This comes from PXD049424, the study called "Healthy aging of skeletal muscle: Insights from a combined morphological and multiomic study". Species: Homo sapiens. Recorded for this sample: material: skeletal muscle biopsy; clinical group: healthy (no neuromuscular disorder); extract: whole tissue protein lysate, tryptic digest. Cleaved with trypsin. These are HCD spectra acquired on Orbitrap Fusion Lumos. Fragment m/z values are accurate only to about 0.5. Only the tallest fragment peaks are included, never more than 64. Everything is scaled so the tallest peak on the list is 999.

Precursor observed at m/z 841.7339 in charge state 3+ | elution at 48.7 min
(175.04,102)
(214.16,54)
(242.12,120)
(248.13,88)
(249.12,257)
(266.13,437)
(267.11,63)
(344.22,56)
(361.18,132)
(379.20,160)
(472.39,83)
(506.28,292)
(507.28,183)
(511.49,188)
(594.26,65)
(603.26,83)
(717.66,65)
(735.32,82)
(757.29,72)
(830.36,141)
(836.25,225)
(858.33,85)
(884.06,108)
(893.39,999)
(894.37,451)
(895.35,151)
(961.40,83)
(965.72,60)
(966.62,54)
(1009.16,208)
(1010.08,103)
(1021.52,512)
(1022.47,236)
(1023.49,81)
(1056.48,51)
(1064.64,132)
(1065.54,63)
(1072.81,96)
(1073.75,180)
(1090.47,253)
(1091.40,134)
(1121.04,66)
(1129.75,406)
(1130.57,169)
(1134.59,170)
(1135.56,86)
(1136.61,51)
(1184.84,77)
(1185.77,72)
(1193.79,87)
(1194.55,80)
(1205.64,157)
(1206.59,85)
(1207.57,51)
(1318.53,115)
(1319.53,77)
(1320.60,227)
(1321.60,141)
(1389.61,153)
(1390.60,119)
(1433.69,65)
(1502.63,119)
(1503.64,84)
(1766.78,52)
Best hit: HQIQSYTCEIDALKGTNDSLMR [99%]
Mods: none; Formula: C105H171N31O37S2; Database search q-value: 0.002; Protein match: Desmin (DES, P17661); Precursor neutral mass: 2522.180 Da; Order not fixed by the main ion series: G15-T16, N17-D18, S19-M21
Fragment ions:
m/z 893.39: y8
m/z 1021.52: y9
m/z 894.37: y8 isotope
m/z 266.13: b2
m/z 1129.75: y20++
m/z 506.28: y4
m/z 249.12: b2-NH3
m/z 1090.47: b9
m/z 1022.47: y9 isotope
m/z 1320.60: y12
m/z 1009.16: y18++
m/z 511.49: y9++
m/z 1134.59: y10
m/z 379.20: b3
m/z 1205.64: y11
m/z 1389.61: b12
m/z 1321.60: y12 isotope
m/z 1091.40: b9 isotope
m/z 361.18: b3-H2O
m/z 1390.60: b12 isotope
m/z 1502.63: b13
m/z 1318.53: b11
m/z 884.06: y16++
m/z 175.04: y1
m/z 1072.81: y19++
m/z 248.13: b2-H2O
m/z 1193.79: y21++
m/z 1135.56: y10 isotope
m/z 1206.59: y11 isotope
m/z 858.33: b7
m/z 1503.64: b13 isotope
m/z 961.40: b8
m/z 603.26: y5-H2O or y11++
m/z 735.32: y6
m/z 1319.53: b11 isotope
m/z 757.29: b6
m/z 594.26: b5
m/z 1433.69: y13
m/z 717.66: y13++
m/z 965.72: y17++
m/z 1766.78: y16